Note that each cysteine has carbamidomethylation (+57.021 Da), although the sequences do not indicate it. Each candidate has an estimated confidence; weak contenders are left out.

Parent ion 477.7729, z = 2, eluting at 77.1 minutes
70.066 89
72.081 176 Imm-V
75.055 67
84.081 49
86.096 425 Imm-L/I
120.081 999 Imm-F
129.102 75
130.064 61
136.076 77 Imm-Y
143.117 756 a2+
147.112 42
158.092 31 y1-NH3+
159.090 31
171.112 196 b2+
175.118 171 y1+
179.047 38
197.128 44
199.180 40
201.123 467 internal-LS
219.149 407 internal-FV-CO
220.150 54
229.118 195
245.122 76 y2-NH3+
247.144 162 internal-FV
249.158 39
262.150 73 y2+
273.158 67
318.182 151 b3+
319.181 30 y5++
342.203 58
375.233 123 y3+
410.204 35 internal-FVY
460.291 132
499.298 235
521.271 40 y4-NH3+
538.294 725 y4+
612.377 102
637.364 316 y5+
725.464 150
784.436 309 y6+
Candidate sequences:
1) GIFVYLSR | confident, 99%
Precursor error: -2.3 ppm
Backbone bonds with an ion: 6 of 7
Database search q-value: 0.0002
From protein: rRNA biogenesis protein RRP5 (RRP5, Q05022)
Protein positions: 1191-1198
Protein's organism: Saccharomyces cerevisiae
Neutral mass: 953.531 Da

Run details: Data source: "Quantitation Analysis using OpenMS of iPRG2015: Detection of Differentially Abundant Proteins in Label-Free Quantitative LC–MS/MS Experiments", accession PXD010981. The sample was sourced from Saccharomyces cerevisiae. Conditions of this sample: strain: S288c (ATCC 204508); material: tryptic digest of whole cells with spiked-in protein digests; spike-in mixture: sample 1. Proteolysis: trypsin. Peptides were fragmented with HCD and the spectra were recorded on Q Exactive.